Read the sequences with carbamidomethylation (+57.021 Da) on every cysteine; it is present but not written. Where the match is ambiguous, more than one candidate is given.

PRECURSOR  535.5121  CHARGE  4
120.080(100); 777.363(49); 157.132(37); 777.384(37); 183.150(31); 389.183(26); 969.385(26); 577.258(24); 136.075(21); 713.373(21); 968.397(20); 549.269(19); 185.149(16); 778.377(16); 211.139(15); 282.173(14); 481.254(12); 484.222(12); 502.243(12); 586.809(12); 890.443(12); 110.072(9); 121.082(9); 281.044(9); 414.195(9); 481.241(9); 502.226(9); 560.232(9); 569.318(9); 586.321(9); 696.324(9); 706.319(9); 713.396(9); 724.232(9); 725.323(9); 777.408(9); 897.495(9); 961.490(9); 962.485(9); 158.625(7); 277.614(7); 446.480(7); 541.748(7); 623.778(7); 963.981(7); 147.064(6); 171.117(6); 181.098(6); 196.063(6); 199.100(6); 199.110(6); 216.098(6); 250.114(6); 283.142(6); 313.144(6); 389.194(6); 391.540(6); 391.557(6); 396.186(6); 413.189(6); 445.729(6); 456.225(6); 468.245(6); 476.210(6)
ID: TPTNYFEDPIAIGAFHAM[Oxidation]K
Assignment confidence: 0.90
Other candidates: none
Elemental formula: C98H143N23O29S
Calculated mass: 2138.0143 Da
Error: +2.3 ppm
Source protein: Cucumisin (VIT_13s0019g02490, F6HNS9)
Organism: Vitis vinifera
Measured neutral mass: 2138.019 Da
Order taken from the database: T1-P2, T3-N4, F6-D8, P9-I10, G13-F15, H16-K19
Interpreted peaks:
imm H: 110.072
imm F: 120.080
imm F iso1: 121.082
imm Y: 136.075
a2: 171.117
b2-H2O: 181.098
b2: 199.110
int(TN): 216.098
int(PTN): 313.144
y7(2+): 389.194
b4-H2O: 396.186
int(GAFH): 413.189
b4: 414.195
y8(2+): 445.729
int(PTNY): 476.210
y9(2+): 481.254
y4: 502.243
a5: 549.269
b5-NH3: 560.232
b5: 577.258
y11(2+): 586.321
b6-H2O: 706.319
y7-CH4SO: 713.373
y7: 777.363
y7 iso1: 778.377
y8: 890.443
y9-CH4SO: 897.495
y9: 961.490
y9 iso1: 962.485
b8: 968.397

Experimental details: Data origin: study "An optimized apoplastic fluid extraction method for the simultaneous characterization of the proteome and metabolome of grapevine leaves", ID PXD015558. The origin of the sample is Vitis vinifera. Sample details: material: leaf apoplastic fluid; extract: apoplastic proteins, methanol/ammonium acetate precipitated, in-gel trypsin digest. Protease: trypsin. Acquisition instrument: TripleTOF 6600.